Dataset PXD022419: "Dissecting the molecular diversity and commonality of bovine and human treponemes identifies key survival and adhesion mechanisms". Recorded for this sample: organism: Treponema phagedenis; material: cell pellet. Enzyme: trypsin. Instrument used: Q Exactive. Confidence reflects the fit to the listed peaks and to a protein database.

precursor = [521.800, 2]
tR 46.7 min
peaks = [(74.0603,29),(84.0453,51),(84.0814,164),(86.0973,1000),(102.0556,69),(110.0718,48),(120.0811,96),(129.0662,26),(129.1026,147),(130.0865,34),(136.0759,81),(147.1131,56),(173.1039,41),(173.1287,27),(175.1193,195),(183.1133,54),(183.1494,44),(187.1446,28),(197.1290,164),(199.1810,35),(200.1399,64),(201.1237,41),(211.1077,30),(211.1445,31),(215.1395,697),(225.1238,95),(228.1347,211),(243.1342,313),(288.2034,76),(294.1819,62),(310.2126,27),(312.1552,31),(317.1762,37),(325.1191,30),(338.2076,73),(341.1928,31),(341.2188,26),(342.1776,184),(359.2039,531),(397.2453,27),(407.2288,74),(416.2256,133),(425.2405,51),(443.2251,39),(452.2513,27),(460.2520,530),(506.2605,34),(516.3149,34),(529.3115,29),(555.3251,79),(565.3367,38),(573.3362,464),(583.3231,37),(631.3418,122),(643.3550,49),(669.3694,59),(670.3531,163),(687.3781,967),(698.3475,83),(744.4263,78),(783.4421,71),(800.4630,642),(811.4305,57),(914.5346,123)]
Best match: ELLNLTPSR (99%)
PTMs: none
Chemical formula: C45H79N13O15
Monoisotopic mass: 1041.5819 Da
Intensity explained: 74%
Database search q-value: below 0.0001
Labelled peaks: y1 (175.1193) | y3 (359.2039) | y4 (460.2520) | y5 (573.3362) | y6 (687.3781) | y7 (800.4630) | b2 (243.1342) | y3-H2O (341.1928) | y3-NH3 (342.1776) | y4-NH3 (443.2251) | y5-H2O (555.3251) | y6-H2O (669.3694) | y6-NH3 (670.3531) | y7-NH3 (783.4421) | b2-H2O (225.1238) | b3-H2O (338.2076) | b4-H2O (452.2513) | b5-H2O (565.3367) | a1 (102.0556) | a2 (215.1395) | int(LN-CO) (200.1399) | int(LN) (228.1347) | int(LLN) (341.2188) | immonium T (74.0603) | immonium E-H2O (84.0453) | immonium L/I (86.0973)